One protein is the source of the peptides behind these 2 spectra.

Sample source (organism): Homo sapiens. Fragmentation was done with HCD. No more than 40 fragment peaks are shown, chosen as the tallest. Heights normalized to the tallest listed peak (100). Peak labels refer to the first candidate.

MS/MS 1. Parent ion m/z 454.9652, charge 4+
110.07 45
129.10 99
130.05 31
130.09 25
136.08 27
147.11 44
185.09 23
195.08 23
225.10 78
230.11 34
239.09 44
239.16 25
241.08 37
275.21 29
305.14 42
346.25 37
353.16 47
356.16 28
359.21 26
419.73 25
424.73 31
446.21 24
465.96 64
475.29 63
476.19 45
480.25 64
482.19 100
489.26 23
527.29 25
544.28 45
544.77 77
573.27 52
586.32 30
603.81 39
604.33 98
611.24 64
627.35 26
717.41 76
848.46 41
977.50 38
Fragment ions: 110.07: imm H; 129.10: y1-H2O; 130.09: y1-NH3; 147.11: y1; 225.10: b2; 230.11: internal TQ; 275.21: y2; 346.25: y3; 353.16: b3; 359.21: y6(2+); 424.73: y7(2+); 475.29: y4; 476.19: b8-H2O(2+); 480.25: y8-H2O(2+); 489.26: y8(2+); 544.28: y9-H2O(2+); 544.77: y9-NH3(2+); 586.32: y5-H2O; 603.81: y10(2+); 604.33: y5; 611.24: b5; 717.41: y6; 848.46: y7; 977.50: y8
Interpretation: HSQEETQEMLEEAKK
Match confidence: confident, 99%
Other possibilities: nothing close

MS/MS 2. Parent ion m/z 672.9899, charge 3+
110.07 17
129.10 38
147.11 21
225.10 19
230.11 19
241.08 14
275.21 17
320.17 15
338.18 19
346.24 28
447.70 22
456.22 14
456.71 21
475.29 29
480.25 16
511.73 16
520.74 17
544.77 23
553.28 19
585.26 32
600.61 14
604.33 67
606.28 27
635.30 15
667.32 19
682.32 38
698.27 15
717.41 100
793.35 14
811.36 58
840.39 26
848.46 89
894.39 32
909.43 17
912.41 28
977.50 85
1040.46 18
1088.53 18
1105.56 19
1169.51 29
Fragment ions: 110.07: imm H; 129.10: y1-H2O; 147.11: y1; 225.10: internal SH; 230.11: internal TQ; 275.21: y2; 320.17: b3-H2O; 338.18: b3; 346.24: y3; 447.70: b8-H2O(2+); 456.71: b8(2+); 475.29: y4; 480.25: y8-H2O(2+); 511.73: b9-H2O(2+); 520.74: b9(2+); 544.77: y9-NH3(2+); 553.28: b5; 585.26: b10(2+); 604.33: y5; 635.30: y16(3+); 667.32: prec-NH3(3+); 682.32: b6; 717.41: y6; 793.35: b7-H2O; 811.36: b7; 840.39: y14(2+); 848.46: y7; 894.39: b8-H2O; 912.41: b8; 977.50: y8; 1040.46: b9; 1088.53: y9-NH3; 1105.56: y9; 1169.51: b10
Interpretation: ISHSQEETQEMLEEAKK
Match confidence: confident, 99%
Other possibilities: nothing close

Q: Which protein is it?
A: Prefoldin subunit 4 (PFDN4, Q9NQP4).

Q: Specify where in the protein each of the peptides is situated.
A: ISHSQEETQEMLEEAKK (76-92), HSQEETQEMLEEAKK (78-92).

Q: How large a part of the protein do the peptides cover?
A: 17 out of 134 residues (13%).